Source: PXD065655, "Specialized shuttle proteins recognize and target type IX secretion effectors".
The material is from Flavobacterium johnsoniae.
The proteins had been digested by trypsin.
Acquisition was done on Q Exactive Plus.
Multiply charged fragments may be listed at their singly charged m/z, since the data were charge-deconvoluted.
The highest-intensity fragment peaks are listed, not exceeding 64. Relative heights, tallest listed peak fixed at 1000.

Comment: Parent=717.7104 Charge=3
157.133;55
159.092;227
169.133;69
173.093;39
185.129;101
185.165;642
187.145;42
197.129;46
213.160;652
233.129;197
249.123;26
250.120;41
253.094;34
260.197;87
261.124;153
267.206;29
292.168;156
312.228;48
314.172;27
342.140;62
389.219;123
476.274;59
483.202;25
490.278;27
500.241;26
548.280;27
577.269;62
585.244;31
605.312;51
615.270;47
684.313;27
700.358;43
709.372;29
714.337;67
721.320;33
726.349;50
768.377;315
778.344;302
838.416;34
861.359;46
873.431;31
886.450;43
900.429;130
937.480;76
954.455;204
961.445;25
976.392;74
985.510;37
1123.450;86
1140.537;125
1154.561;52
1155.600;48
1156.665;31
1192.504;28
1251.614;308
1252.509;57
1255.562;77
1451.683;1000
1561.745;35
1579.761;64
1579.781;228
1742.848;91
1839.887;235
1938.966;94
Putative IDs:
1. LVVPYKPVDWWYESELK (prob. 0.99)
Mods: none | Monoisotopic mass: 2150.1088 Da | Precursor error: +0.3 ppm | Intensity explained: 68% | Measured neutral mass: 2150.109 Da | Order not fixed by the main ion series: L1-V2, P7-V8, S14-E15, L16-K17
Ions assigned: 260.197 y2, 476.274 y4, 605.312 y5, 768.377 y6, 954.455 y7, 1140.537 y8, 1255.562 y9, 1451.683 y11, 726.349 y11^2, 1579.781 y12, 1742.848 y13, 1839.887 y14, 1938.966 y15, 213.160 b2, 312.228 b3, 873.431 b14-NH3^2, 185.165 a2, 169.133 VP-CO internal, 197.129 VP internal, 233.129 PY-CO internal, 261.124 PY internal, 292.168 YK internal, 389.219 PYK internal, 684.313 PVDWW internal, 159.092 imm W